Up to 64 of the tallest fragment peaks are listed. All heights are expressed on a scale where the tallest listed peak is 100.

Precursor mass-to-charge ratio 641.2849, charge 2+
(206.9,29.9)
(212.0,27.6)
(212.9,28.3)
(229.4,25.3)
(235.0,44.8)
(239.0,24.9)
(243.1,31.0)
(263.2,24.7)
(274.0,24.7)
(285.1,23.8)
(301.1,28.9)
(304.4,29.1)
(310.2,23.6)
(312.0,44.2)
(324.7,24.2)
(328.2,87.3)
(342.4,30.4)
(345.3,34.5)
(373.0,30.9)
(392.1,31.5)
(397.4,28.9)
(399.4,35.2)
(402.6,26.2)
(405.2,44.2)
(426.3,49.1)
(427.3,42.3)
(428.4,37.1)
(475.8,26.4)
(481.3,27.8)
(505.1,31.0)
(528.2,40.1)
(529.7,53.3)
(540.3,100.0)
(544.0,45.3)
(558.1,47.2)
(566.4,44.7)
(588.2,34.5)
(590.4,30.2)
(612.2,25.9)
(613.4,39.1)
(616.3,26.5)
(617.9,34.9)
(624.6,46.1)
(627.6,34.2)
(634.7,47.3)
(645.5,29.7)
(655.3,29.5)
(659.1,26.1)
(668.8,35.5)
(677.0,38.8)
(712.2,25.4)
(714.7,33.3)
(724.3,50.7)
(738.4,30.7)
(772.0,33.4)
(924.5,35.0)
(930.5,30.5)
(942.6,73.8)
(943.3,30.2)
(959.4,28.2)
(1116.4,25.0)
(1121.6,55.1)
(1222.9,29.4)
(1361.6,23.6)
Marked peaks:
- y5, 627.6
- b3, 328.2
- b5, 540.3
- b6, 655.3
- b8, 942.6
- b3-H2O, 310.2
- b7-H2O, 738.4
Candidate peptides:
#1 DPDVLDTWFSS	98%
Mods: none; Chemical formula: C58H80N12O21; Precursor error: -0.7 ppm; Explained intensity: 16%; Bonds covered: 4 of 10; Cleavage: one end was not made by the enzyme

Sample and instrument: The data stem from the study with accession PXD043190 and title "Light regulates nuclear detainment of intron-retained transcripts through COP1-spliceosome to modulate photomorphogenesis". Sample source (organism): Arabidopsis thaliana. The sample: genotype: DCS6 overexpression (YFP tag); treatment: immunoprecipitation bait DCS6 (YFP tag). Proteins were subjected to digestion with trypsin. The fragmentation method was HCD, and the measurements were made on Orbitrap Fusion. MS2 resolution: low (0.5 m/z tolerance).